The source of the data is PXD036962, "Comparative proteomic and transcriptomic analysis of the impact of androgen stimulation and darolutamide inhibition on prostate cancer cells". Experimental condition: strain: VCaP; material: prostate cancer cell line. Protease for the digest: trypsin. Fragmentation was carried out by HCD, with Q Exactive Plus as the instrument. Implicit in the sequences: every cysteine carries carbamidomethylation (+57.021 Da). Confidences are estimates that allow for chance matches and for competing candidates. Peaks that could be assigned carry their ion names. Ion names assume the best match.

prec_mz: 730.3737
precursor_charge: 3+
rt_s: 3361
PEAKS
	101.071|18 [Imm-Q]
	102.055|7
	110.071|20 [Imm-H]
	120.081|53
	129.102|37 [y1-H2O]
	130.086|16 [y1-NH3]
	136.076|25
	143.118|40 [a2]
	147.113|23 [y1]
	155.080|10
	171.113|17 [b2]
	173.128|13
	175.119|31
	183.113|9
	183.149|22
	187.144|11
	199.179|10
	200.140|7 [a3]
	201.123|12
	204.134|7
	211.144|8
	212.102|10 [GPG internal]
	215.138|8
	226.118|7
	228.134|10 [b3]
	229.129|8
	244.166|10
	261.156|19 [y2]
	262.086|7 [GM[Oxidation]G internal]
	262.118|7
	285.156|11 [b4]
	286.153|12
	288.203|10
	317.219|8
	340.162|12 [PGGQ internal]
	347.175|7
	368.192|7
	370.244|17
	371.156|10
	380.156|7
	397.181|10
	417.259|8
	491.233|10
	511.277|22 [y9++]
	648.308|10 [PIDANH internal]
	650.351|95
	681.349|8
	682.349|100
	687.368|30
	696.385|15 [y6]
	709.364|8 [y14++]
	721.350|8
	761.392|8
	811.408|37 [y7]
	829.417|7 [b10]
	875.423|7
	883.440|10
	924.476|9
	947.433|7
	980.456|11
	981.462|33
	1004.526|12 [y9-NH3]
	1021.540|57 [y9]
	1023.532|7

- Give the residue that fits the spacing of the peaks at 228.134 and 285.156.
  The match is glycine (G): gap 57.022, residue mass 57.021.

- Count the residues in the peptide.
  A total of 23 residues.

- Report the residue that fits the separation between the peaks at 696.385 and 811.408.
  Measured gap 115.023 versus residue mass 115.027: a match to aspartate (D).

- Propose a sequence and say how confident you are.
  GLGGIGM[Oxidation]GLGPGGQPIDANHLNK
Confidence: confident, 99%
Alternative assignments: none

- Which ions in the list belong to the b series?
  b2, b3, b4 and b10.

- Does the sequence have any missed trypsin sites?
  Missed sites: 0.

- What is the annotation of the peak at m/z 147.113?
  m/z 147.113 is identified as y1, representing the last residue (K), charge 1+.